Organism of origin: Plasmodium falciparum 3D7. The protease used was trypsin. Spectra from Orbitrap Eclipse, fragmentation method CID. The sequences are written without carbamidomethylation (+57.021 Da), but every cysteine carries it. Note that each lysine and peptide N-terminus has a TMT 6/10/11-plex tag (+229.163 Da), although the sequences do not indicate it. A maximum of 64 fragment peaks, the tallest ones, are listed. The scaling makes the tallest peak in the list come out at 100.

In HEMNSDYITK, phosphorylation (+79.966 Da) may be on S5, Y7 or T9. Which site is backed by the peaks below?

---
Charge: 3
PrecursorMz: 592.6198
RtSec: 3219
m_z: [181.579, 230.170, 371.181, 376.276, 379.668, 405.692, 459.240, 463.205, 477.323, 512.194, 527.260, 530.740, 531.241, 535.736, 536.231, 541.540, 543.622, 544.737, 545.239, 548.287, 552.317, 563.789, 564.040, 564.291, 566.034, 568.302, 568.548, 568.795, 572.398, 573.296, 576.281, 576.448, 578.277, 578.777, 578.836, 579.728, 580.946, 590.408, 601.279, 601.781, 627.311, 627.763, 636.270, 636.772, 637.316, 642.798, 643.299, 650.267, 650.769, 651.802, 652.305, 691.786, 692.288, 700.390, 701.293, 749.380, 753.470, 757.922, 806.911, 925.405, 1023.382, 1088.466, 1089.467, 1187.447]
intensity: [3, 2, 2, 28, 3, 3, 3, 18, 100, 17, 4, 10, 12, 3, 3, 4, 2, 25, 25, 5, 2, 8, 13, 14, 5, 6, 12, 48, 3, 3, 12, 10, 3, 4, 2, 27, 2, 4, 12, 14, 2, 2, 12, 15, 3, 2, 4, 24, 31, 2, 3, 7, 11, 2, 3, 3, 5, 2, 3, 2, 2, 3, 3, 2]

S5 bears the modification, and the peptide is HEMNS(ph)DYITK. Looking at b6²⁺ at 512.194, y4 at 753.470 and b6 at 1023.382, the match is with S5, not with Y7. Compatible with y2 at 477.323, b6²⁺ at 512.194 and b8²⁺ at 650.267: S5. Not compatible: T9.

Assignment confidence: 99%
Assigned peaks: 230.170 whole tag, 371.181 b4²⁺, 376.276 y1, 405.692 b5-H3PO4²⁺, 463.205 b6-H3PO4²⁺, 477.323 y2, 512.194 b6²⁺, 544.737 b7-H3PO4²⁺, 545.239 b7-H3PO4²⁺ 13C, 572.398 y3-H2O, 590.408 y3, 601.279 b8-H3PO4²⁺, 601.781 b8-H3PO4²⁺ 13C, 627.311 b3, 650.267 b8²⁺, 650.769 b8²⁺ 13C, 651.802 b9-H3PO4²⁺, 652.305 b9-H3PO4²⁺ 13C, 691.786 b9-H2O²⁺, 692.288 b9-H2O²⁺ 13C, 753.470 y4, 925.405 b6-H3PO4, 1023.382 b6, 1088.466 b7-H3PO4, 1089.467 b7-H3PO4 13C